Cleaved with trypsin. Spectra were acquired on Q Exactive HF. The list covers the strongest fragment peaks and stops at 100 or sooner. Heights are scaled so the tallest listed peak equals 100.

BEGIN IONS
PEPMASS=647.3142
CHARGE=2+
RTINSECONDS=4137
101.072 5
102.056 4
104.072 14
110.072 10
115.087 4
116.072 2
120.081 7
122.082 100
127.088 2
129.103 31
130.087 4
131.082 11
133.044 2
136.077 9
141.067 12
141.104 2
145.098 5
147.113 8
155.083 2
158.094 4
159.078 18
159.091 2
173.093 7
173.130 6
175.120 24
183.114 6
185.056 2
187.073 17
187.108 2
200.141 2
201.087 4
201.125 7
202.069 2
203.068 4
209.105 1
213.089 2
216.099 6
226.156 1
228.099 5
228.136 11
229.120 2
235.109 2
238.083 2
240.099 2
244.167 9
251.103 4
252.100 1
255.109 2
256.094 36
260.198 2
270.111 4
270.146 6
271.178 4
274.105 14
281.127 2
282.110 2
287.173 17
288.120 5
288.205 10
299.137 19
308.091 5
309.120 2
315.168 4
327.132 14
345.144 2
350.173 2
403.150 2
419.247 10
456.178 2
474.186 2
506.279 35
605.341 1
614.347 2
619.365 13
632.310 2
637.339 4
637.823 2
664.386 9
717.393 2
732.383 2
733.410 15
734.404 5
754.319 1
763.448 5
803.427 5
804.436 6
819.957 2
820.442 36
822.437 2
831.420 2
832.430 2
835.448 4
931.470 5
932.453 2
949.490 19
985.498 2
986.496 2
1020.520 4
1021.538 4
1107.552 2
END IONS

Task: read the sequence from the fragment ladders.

The neutral mass is 1292.614 Da for the 2+ precursor at m/z 647.3142.

y ions: C-terminus first, starting mass water plus a proton (19.018):
y1 175.120: +156.102 = R
y2 288.205: +113.085 = L/I
y3 419.247: +131.042 = M
y4 506.279: +87.032 = S
y5 619.365: +113.086 = L/I
y6 733.410: +114.045 = N
y7 820.442: +87.032 = S
y8 949.490: +129.048 = E
y9 1020.520: +71.030 = A
y10 1107.552: +87.032 = S
Spacing between the final y ion and MH+: 186.07 = possibly W, or A + D, or E + G

The b ions, taken from the N-terminus, build up from a proton (1.007):
b? 187.073: +186.066 = possibly W, or A + D, or E + G
b? 274.105: +87.032 = S
b? 345.144: +71.039 = A
b? 474.186: +129.042 = E

Putting the steps together: [186.066]SAESNLSMLR. This is not a full sequence. L is written for L/I.

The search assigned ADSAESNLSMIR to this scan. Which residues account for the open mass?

- AD: calculated 186.064, observed 186.066
Total: 1292.603 Da calculated, 1292.614 Da from the precursor.

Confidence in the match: 99%
Assignments:
256.094 → b3-H2O
820.442 → y7
506.279 → y4
175.120 → y1
949.490 → y8
159.078 → a2
187.073 → b2
733.410 → y6
274.105 → b3
327.132 → b4-H2O
619.365 → y5
419.247 → y3
288.205 → y2
931.470 → y8-H2O
288.120 → SAE internal
270.111 → SAE-H2O internal
1020.520 → y9
315.168 → SNL internal
158.094 → y1-NH3
271.178 → y2-NH3
102.056 → immonium E
1107.552 → y10
474.186 → b5
932.453 → y8-NH3
456.178 → b5-H2O
345.144 → b4
403.150 → DSAE internal